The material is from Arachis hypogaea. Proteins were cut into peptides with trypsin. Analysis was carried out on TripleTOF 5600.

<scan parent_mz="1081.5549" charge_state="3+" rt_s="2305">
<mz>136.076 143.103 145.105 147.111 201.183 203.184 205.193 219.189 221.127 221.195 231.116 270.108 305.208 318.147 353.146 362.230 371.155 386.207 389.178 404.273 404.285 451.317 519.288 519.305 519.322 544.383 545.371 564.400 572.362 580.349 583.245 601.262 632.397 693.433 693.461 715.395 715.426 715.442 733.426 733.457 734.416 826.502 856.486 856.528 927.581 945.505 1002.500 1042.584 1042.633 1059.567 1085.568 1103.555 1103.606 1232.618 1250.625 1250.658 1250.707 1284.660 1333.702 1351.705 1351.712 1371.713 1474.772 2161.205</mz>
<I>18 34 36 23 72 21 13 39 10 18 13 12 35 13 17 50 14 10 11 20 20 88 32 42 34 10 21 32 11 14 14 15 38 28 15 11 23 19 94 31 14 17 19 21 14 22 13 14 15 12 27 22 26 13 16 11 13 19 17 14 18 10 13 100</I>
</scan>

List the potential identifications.
[iTRAQ8plex]-VDLTPDGTFTFSASAGSADNQYELK[iTRAQ8plex] (confidence 99%)

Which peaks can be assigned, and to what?
m/z 451.317: y1
m/z 564.400: y2
m/z 693.433: y3
m/z 1284.660: y8
m/z 1371.713: y9
m/z 404.285: b1
m/z 519.305: b2
m/z 632.397: b3
m/z 733.426: b4
m/z 945.505: b6
m/z 1103.606: b8
m/z 1250.658: b9
m/z 1351.705: b10
m/z 715.426: b4-18
m/z 1085.568: b8-18
m/z 1333.702: b10-18
m/z 270.108: int PDG
m/z 371.155: int TPDG
m/z 136.076: immonium Y

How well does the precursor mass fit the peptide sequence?
Since the calculated m/z is 1081.5486, the error works out to +5.8 ppm.